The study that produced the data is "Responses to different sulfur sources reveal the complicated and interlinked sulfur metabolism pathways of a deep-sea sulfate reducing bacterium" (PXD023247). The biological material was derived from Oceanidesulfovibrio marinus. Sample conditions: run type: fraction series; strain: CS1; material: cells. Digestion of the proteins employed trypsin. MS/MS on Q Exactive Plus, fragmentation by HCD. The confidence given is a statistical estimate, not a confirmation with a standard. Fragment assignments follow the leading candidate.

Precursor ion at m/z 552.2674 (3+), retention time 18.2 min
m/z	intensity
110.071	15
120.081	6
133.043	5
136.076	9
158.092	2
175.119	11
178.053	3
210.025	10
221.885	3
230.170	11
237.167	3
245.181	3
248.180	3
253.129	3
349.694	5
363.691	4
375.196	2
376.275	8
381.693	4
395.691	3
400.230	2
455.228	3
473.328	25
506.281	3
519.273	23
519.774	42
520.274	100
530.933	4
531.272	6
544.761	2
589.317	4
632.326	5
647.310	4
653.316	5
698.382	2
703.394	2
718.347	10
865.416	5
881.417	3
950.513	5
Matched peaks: 110.071 is immonium H; 120.081 is immonium F; 158.092 is y1-NH3; 175.119 is y1; 230.170 is whole tag; 395.691 is b4^2; 506.281 is b2; 530.933 is precursor-CH4SO^3; 531.272 is precursor-CH4SO^3 isotope; 589.317 is b3-CH4SO; 647.310 is y5; 653.316 is b3; 718.347 is y6; 865.416 is y7
Proposed peptides:
* [+229.1629]-EFM[+15.9949]HFASEQQR, 0.99
Precursor error: +1.9 ppm
Matched intensity: 24%
Cleavages seen: 6 of 10
From protein: D-galactarate dehydratase (DQK91_14340, A0A6P1ZDD1)
Protein positions: 126-136
Taxon: Oceanidesulfovibrio marinus
Stretches of unproven order: E1-F2, S7-Q10